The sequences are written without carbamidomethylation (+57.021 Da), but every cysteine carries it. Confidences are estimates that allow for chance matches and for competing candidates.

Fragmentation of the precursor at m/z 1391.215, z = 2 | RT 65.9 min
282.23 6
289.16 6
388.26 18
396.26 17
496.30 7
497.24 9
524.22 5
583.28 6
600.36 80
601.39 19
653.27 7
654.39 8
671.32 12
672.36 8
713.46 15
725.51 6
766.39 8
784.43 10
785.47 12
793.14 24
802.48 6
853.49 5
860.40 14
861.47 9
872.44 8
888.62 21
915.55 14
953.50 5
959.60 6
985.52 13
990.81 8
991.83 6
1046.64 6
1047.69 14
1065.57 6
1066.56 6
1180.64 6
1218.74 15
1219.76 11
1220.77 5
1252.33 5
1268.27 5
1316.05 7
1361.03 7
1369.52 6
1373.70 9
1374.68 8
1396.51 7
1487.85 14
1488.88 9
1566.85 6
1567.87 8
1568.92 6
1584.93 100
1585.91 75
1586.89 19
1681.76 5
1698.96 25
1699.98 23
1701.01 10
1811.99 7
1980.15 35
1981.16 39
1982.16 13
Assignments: 1584.93 [y15], 600.36 [y5], 1585.91 [y15+i], 1981.16 [y19+i], 1980.15 [y19], 1698.96 [y16], 793.14 [y15(2+)], 1699.98 [y16+i], 601.39 [y5+i], 388.26 [y3], 1218.74 [y11], 713.46 [y6], 1487.85 [y14], 860.40 [y7], 671.32 [b7-18], 785.47 [b8-17], 1219.76 [y11+i], 784.43 [b8-18], 497.24 [b5-18], 1488.88 [y14+i], 861.47 [y7+i], 1373.70 [b14-18 or y13-17], 1567.87 [y15-17], 990.81 [y19(2+)], 1811.99 [y17], 289.16 [y2], 1046.64 [y9], 1180.64 [b12-17], 583.28 [y5-17], 1065.57 [b11-18], 1566.85 [y15-18], 802.48 [b8], 959.60 [y8], 1568.92 [y15-17+i], 953.50 [b10-17]
ID: EIASNSSLPALNPPGDTASVFIPDVNR
Confidence: 0.99
Calculated monoisotopic mass: 2780.3981 Da
Bond coverage: 13 of 26
Protein match: Mitochondrial RNA binding complex 1 subunit (Tb03.30P12.70, Q57ZF2)
Position in protein: 487-513
Taxon: Trypanosoma brucei
Precursor neutral mass: 2780.415 Da
Stretches of unproven order: E1-L8, P9-A10, P14-D16, T17-A18, P23-D24, N26-R27

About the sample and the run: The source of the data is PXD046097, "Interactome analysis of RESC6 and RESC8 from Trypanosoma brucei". The sample under study is from Trypanosoma brucei. Recorded for this sample: strain: procyclic form 29-13; material: mitochondrial extract; extract: streptavidin pulldown of biotinylated proteins; genotype: RESC6-TurboID, RESC14 RNAi. Digestion enzyme: trypsin. The mass spectrometer used was Orbitrap Fusion Lumos, with HCD as the fragmentation method. The fragment scans are low resolution (about ±0.5 m/z).